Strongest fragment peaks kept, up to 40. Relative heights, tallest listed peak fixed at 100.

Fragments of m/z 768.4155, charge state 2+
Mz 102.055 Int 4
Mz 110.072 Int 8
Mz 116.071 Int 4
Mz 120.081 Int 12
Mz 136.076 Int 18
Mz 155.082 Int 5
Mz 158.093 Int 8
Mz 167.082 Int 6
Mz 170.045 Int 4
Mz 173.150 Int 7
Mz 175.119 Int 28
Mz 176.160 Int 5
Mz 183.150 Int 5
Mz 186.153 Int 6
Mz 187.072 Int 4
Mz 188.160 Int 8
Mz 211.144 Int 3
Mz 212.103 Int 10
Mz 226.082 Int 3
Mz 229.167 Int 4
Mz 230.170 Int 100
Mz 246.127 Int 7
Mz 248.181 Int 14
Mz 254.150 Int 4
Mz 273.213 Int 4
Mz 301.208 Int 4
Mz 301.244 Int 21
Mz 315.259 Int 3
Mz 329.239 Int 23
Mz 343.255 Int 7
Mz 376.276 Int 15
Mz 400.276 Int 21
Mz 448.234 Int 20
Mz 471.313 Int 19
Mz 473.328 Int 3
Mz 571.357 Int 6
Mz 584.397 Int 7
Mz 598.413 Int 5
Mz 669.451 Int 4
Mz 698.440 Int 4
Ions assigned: 120.08 -> immonium F | 158.09 -> y1-NH3 | 175.12 -> y1 | 230.17 -> whole tag | 301.24 -> a1 | 329.24 -> b1 | 400.28 -> b2 | 448.23 -> y3 | 471.31 -> b3 | 584.40 -> b4 | 698.44 -> b5
Assignment: (+229.16)-VAALNQFDC(+57.02)LR (firm)
Mods: a TMT 6/10/11-plex tag on the N-terminus and carbamidomethylation on C9; Theoretical neutral mass: 1534.8129 Da; Precursor mass error: +2.3 ppm; Backbone bonds with an ion: 7 of 10

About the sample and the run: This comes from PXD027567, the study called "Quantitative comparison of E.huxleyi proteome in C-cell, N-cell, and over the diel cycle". Species of origin: Emiliania huxleyi. The digest was prepared with trypsin. Spectra were acquired by HCD fragmentation; the instrument was Q Exactive HF.